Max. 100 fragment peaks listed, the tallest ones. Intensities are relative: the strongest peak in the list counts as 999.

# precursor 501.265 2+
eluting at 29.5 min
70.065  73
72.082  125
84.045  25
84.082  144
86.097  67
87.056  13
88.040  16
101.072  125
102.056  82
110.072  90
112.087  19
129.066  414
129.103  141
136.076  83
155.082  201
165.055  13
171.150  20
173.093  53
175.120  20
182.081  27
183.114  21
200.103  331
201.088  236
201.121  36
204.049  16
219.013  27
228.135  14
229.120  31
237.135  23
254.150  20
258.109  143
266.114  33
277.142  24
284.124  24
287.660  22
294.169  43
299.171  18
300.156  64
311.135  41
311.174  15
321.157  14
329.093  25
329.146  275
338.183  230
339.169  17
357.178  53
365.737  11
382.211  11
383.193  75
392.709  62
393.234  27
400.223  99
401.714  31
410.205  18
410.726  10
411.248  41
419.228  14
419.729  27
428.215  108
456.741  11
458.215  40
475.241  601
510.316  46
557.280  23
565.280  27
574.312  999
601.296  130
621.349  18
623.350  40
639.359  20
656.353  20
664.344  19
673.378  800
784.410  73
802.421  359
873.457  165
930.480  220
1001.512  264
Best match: AGAEVVHRY - 99%
Calculated mass: 1000.5090 Da
Share of listed intensity explained: 82%
Bonds covered: 8 of 8
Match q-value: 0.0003
Protein match: Ubiquinol-cytochrome c reductase complex assembly factor 6 (UQCC6, Q69YU5)
Residues: 23-31
Organism: Homo sapiens
Order taken from the database: none
Peak assignments: immonium V = 72.082 | immonium E-H2O = 84.045 | a2 = 101.072 | immonium E = 102.056 | immonium H = 110.072 | immonium R-NH3 = 112.087 | b2 = 129.066 | immonium Y = 136.076 | internal AE-CO = 173.093 | y1 = 182.081 | b3 = 200.103 | internal AE = 201.088 | internal EV-CO = 201.121 | internal EV = 229.120 | internal VH = 237.135 | internal GAE = 258.109 | y4^2+ = 287.660 | internal HR = 294.169 | internal AEV = 300.156 | b4-H2O = 311.135 | y2-NH3 = 321.157 | b4 = 329.146 | y2 = 338.183 | internal GAEV = 357.178 | y6-H2O^2+ = 392.709 | internal VHR = 393.234 | a5 = 400.223 | y6^2+ = 401.714 | b5-H2O = 410.205 | b8^2+ = 410.726 | b5 = 428.215 | y8-H2O^2+ = 456.741 | y3-NH3 = 458.215 | y3 = 475.241 | y4-NH3 = 557.280 | y4 = 574.312 | y5-NH3 = 656.353 | b7 = 664.344 | y5 = 673.378 | y6-H2O = 784.410 | y6 = 802.421 | y7 = 873.457 | y8 = 930.480 | prec = 1001.512

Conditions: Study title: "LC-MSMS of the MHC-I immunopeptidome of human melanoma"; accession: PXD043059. Taxonomy: Homo sapiens. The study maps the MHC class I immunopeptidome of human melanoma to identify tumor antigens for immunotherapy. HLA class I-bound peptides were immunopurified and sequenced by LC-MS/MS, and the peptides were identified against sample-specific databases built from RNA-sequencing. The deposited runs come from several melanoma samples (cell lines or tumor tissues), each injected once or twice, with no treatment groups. Sample conditions: extract: MHC class I immunoprecipitated peptides. No enzymatic digestion preceded the measurement of these peptides. The experiment used orbitrap as its mass spectrometer.